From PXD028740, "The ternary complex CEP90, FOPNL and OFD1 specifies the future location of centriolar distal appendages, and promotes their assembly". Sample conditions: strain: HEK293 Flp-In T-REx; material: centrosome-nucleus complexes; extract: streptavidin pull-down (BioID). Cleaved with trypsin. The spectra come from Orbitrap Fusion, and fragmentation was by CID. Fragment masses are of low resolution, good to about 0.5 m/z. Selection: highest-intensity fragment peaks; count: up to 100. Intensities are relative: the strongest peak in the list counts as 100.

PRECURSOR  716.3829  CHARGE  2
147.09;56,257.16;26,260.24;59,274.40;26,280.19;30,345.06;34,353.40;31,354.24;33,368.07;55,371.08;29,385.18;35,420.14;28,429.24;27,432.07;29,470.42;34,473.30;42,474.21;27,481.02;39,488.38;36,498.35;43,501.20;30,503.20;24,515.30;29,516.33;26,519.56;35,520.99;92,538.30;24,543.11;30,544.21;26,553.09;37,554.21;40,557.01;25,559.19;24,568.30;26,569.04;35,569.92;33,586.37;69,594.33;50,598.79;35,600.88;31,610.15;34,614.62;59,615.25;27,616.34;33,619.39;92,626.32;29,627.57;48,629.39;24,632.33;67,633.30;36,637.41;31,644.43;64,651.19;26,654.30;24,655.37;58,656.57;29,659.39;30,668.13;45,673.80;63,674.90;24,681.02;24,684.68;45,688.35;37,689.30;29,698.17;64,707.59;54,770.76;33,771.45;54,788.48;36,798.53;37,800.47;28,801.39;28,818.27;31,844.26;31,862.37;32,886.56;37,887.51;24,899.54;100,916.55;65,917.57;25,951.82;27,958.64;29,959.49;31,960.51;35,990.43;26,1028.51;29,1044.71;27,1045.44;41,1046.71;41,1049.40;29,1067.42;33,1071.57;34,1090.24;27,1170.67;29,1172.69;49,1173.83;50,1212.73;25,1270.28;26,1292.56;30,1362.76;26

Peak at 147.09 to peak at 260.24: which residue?
The difference is 113.15, which corresponds to leucine or isoleucine (L/I), residue mass 113.08.

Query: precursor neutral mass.
Multiplying (m/z − 1.00728) by 2 gives a neutral mass of 1430.751 Da.

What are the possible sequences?
FANSLVGVQQQLQ
Confidence: near certain, 99%
Also possible: none found

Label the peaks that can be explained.
m/z 147.09: y1+
m/z 260.24: y2+
m/z 420.14: b4+
m/z 498.35: y4-H2O+
m/z 515.30: b5-H2O+
m/z 516.33: y4+ or b5-NH3+
m/z 626.32: y5-H2O+
m/z 632.33: b6+
m/z 633.30: b6+ iso1
m/z 644.43: y5+
m/z 707.59: precursor-H2O++
m/z 788.48: b8+
m/z 800.47: y7+
m/z 899.54: y8+
m/z 916.55: b9+
m/z 917.57: b9+ iso1
m/z 1044.71: b10+
m/z 1172.69: b11+

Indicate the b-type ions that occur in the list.
b4, b6, b8, b9, b10 and b11.

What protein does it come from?
Spectrin beta chain, non-erythrocytic 1 (SPTBN1, Q01082), residues 330 to 342.

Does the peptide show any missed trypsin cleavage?
Missed sites: 0.

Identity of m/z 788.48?
For m/z 788.48, the assignment is b8+: the first 8 residues (FANSLVGV), charge 1+.